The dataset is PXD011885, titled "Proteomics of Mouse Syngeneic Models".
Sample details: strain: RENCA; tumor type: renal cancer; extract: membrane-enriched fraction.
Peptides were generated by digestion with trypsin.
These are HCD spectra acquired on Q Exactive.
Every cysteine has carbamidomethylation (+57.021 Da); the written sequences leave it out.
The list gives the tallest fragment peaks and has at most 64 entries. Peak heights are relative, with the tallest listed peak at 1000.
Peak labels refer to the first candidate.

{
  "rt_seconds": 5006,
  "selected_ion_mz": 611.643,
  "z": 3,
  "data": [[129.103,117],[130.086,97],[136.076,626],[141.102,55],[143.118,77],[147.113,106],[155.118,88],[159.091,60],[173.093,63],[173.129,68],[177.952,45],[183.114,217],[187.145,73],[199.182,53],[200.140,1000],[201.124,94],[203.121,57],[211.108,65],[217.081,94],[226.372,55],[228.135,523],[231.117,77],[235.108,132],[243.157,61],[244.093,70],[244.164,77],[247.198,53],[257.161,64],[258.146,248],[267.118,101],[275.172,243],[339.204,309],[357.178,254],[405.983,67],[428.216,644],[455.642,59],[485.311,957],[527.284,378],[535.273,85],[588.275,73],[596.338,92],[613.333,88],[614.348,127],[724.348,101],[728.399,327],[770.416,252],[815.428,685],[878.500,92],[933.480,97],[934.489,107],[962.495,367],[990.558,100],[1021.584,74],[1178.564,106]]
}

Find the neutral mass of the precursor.
1831.907 Da, i.e. (m/z − 1.00728) × 3.

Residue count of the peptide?
Residue count: 16.

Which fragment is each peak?
147.113 is y1+, 275.172 is y2+, 485.311 is y4+, 243.157 is y4++, 614.348 is y5+, 728.399 is y6+, 815.428 is y7+, 962.495 is y8+, 1178.564 is y10+, 228.135 is b2+, 357.178 is b3+, 428.216 is b4+, 527.284 is b5+, 129.103 is y1-H2O+, 130.086 is y1-NH3+, 257.161 is y2-H2O+, 258.146 is y2-NH3+, 596.338 is y5-H2O+, 211.108 is b2-NH3+, 200.140 is a2+, 217.081 is TD internal, 235.108 is FS internal, 244.093 is NE internal, 339.204 is PLQ internal

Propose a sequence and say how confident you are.
NLEAVQTDFSNEPLQK - 99%

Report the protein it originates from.
Guanine nucleotide-exchange factor SEC12 (Preb, Q9WUQ2), residues 143 to 158.

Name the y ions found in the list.
y1, y2, y4, y5, y6, y7, y8 and y10.

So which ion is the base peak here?
The ion observed at m/z 200.140 is a2+. It represents the first 2 residues (NL), charge 1+, minus CO.